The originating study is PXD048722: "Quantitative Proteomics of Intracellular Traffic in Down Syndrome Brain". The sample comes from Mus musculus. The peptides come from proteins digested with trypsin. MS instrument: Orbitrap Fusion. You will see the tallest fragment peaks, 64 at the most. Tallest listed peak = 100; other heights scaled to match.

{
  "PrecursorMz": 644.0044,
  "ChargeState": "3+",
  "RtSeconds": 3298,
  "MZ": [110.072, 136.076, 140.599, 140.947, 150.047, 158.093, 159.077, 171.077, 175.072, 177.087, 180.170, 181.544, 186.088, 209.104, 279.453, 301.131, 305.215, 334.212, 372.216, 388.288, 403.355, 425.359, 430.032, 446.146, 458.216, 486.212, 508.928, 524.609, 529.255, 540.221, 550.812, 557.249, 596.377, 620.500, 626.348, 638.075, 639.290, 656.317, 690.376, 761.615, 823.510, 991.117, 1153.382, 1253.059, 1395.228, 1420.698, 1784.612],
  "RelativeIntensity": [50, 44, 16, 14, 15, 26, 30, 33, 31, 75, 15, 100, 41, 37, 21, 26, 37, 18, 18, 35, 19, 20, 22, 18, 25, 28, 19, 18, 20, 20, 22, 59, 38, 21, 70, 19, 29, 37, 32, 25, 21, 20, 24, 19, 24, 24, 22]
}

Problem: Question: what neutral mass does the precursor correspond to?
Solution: With 1.00728 as the proton mass, (m/z − 1.00728) × 3 = 1928.991 Da.

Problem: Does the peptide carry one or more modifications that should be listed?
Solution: Yes, the peptide has a TMTpro tag on K8.

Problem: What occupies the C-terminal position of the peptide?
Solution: Alanine (A)

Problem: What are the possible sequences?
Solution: NAYHAVYK[TMTpro]QSVTSSA
Conf.: 99%

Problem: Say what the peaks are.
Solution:
177.09 y2
186.09 b2
486.21 b4
557.25 b5
656.32 b6
626.35 b8++
690.38 b9++
159.08 y2-H2O
540.22 b5-NH3
639.29 b6-NH3
158.09 a2
458.22 a4
529.26 a5
110.07 imm(H)
136.08 imm(Y)
305.22 tag ion

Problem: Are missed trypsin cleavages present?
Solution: missed=1; after K8.

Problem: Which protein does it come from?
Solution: Nck-associated protein 1 (Nckap1, P28660), residues 1114 to 1128.